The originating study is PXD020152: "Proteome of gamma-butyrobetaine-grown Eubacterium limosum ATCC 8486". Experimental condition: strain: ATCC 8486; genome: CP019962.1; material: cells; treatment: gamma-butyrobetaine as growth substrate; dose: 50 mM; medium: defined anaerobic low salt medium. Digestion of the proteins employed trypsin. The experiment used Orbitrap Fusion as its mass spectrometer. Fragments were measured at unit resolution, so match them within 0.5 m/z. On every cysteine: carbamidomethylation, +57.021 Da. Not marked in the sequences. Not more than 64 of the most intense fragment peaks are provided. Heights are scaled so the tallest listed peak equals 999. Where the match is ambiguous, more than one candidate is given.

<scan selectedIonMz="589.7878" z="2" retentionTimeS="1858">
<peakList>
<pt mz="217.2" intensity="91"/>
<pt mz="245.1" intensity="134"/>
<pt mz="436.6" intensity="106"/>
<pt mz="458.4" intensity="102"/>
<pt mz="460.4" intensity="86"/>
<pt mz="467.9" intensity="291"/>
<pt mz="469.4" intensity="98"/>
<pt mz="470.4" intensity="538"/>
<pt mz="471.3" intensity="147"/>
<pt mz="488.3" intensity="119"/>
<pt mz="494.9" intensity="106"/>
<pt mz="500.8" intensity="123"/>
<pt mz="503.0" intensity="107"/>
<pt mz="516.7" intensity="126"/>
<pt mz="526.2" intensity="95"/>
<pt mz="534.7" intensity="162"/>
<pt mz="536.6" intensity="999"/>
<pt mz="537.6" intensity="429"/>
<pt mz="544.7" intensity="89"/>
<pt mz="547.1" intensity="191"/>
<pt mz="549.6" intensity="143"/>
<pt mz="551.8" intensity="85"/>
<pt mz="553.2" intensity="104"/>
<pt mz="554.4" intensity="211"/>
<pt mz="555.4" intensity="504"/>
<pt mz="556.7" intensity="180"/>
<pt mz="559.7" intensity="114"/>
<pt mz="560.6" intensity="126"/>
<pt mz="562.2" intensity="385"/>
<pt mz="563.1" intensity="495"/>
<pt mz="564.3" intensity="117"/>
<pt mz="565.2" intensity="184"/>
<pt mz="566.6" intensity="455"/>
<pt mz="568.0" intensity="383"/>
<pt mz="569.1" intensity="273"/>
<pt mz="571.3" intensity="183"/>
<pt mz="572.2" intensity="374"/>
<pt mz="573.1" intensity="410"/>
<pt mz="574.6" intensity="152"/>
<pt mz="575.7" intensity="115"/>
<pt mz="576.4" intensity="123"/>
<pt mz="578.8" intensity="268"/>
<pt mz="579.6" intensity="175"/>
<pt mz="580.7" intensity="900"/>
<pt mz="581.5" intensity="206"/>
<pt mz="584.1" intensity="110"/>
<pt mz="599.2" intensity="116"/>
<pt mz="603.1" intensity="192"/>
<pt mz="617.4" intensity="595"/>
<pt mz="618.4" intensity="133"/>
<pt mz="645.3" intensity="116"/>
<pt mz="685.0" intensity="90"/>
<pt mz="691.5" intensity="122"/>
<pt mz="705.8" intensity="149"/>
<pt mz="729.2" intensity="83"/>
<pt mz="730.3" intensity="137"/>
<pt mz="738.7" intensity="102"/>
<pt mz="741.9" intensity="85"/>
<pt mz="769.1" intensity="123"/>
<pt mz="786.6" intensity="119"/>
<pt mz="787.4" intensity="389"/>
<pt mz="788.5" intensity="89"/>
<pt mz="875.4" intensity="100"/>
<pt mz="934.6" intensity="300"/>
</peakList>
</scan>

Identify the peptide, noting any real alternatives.
DEFGIELAER (99%)

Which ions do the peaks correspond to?
217.2  a2
245.1  b2
467.9  y8²⁺
488.3  y4
562.2  b5
580.7  precursor-H2O²⁺
617.4  y5
618.4  y5 isotope
691.5  b6
730.3  y6
787.4  y7
788.5  y7 isotope
875.4  b8
934.6  y8

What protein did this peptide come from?
Pyruvate carboxylase (PTZ04_14255, A0ABT5UR63), residues 958 to 967; number of other genes with the same peptide: 2.